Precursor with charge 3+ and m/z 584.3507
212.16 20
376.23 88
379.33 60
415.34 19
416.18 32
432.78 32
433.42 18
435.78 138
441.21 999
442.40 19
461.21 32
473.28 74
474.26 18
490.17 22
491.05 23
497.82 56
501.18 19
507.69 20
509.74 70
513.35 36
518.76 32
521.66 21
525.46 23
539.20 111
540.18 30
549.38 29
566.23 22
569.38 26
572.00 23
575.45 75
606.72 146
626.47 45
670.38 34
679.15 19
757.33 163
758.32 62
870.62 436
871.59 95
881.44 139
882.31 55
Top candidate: [TMT6plex]-GLLLMIPNMYK[TMT6plex], 99%
Mods: a TMT 6/10/11-plex tag on the N-terminus and a TMT 6/10/11-plex tag on K11 | Formula: C76[13C]8H141N15[15N]2O18S2 | Calculated mass: 1750.0291 Da | Precursor mass error: +0.7 ppm | Explained intensity: 80% | Backbone bonds with an ion: 7 of 10 | Residues whose order the peaks leave open: G1-L3, P7-N8
Assigned peaks: 376.23 is y1 | 379.33 is b5^2+ | 435.78 is b6^2+ | 441.21 is y5^2+ | 497.82 is y6^2+ | 513.35 is b3 | 539.20 is y2 | 540.18 is y2 13C | 606.72 is b9^2+ | 626.47 is b4 | 670.38 is y3 | 757.33 is b5 | 758.32 is b5 13C | 870.62 is b6 | 871.59 is b6 13C | 881.44 is y5 | 882.31 is y5 13C

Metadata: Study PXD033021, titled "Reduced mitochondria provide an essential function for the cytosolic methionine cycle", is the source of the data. The sample derives from Paratrimastix pyriformis. Experimental condition: material: cells; tmt channels: differential centrifugation subcellular fractions (LOPIT). Digested with trypsin. The measurements used Orbitrap Fusion as the mass spectrometer and CID for fragmentation. Fragment tolerance: 0.5 m/z.